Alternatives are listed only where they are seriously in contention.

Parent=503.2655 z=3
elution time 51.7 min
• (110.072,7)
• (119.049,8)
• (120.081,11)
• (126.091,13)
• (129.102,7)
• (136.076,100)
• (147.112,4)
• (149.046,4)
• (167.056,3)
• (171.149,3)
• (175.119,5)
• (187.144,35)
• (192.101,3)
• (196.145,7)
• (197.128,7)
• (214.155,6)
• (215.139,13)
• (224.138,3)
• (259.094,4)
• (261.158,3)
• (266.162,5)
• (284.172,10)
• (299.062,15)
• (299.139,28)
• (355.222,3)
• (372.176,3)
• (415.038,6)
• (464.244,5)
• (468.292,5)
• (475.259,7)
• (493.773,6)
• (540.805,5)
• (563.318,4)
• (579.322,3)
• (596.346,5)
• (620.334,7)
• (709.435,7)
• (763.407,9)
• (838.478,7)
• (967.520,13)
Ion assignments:
y1: 147.112
y2: 284.172
y3: 468.292
y4: 596.346
y5: 709.435
y5^2: 355.222
y6: 838.478
y7: 967.520
y8^2: 540.805
y1-H2O: 129.102
y2-H2O: 266.162
y4-NH3: 579.322
y7-H2O^2: 475.259
a2: 299.139
TL-CO internal: 187.144
TL-H2O internal: 197.128
TL internal: 215.139
EE internal: 259.094
LEE internal: 372.176
immonium H: 110.072
immonium Y: 136.076
Shortlist:
1. YYTLEEIQK(prop)HK (prob. 0.90)
Cleavages seen: 8 of 10
Protein: Cytochrome b5 (Cyb5a, P56395)
Residues: 11-21
Protein's organism: Mus musculus
Measured neutral mass: 1506.775 Da
Residues the ladder does not order: Y1-T3

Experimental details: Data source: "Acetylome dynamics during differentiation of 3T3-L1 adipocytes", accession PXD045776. Species: Mus musculus. Urea lysis, reduction, alkylation, trypsin digestion; acetyl-lysine peptide immunoaffinity enrichment (PTMScan kit); label-free nano-LC (C18, 170 min gradient) on Q Exactive HF, positive mode, data-dependent top 10 acquisition. Recorded for this sample: strain: 3T3-L1; material: differentiating adipocyte cells; extract: acetyl-lysine peptide immunoaffinity enrichment. The protease used was trypsin. Instrument: Q Exactive HF.